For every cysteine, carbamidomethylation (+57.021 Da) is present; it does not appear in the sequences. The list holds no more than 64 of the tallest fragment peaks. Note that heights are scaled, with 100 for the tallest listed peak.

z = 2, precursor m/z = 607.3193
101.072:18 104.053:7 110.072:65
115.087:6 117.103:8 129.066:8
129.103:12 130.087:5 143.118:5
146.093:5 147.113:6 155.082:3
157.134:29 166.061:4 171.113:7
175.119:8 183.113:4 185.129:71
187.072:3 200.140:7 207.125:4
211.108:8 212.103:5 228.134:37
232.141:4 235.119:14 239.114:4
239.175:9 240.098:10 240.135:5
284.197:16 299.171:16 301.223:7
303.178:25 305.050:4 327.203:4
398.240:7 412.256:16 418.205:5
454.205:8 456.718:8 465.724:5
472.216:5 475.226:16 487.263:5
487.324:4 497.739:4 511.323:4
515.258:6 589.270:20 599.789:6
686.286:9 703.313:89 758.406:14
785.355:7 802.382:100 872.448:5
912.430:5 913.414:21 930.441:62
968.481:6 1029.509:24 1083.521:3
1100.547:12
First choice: IAVQVNNGDAGR
Probability: 0.99
Elemental formula: C49H84N18O18 | Calculated mass: 1212.6211 Da | Precursor mass error: +2.4 ppm | Explained intensity: 73% | Backbone bonds with an ion: 11 of 11 | Protein's organism: Homo sapiens | Measured neutral mass: 1212.624 Da | Order not fixed by the main ion series: none
Explained peaks:
| m/z | ion |
|---|---|
| 802.382 | y8 |
| 703.313 | y7 |
| 185.129 | b2 |
| 930.441 | y9 |
| 228.134 | int(VQ) |
| 157.134 | a2 |
| 303.178 | y3 |
| 1029.509 | y10 |
| 913.414 | y9-17 |
| 589.270 | y6 |
| 101.072 | immonium Q |
| 284.197 | b3 |
| 299.171 | int(AVQ) |
| 412.256 | b4 |
| 475.226 | y5 |
| 1100.547 | y11 |
| 686.286 | y7-17 |
| 456.718 | y9-18^2 |
| 175.119 | y1 |
| 129.066 | int(AG) |
| 200.140 | int(VQ-28) |
| 785.355 | y8-17 |
| 171.113 | int(AV) |
| 398.240 | int(AVQV) |
| 515.258 | y10^2 |
| 143.118 | int(AV-28) |
| 418.205 | y4 |
| 912.430 | y9-18 |
| 465.724 | y9^2 |
| 511.323 | b5 |
| 232.141 | y2 |
| 327.203 | int(VQV) |
| 187.072 | int(DA) |
| 1083.521 | y11-17 |

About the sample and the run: Organism: Homo sapiens. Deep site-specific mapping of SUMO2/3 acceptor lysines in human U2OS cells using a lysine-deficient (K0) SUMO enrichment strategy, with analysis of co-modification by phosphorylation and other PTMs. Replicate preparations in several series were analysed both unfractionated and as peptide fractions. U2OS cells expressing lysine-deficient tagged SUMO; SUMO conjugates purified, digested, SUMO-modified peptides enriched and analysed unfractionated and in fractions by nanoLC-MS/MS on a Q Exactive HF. Frag. method: HCD.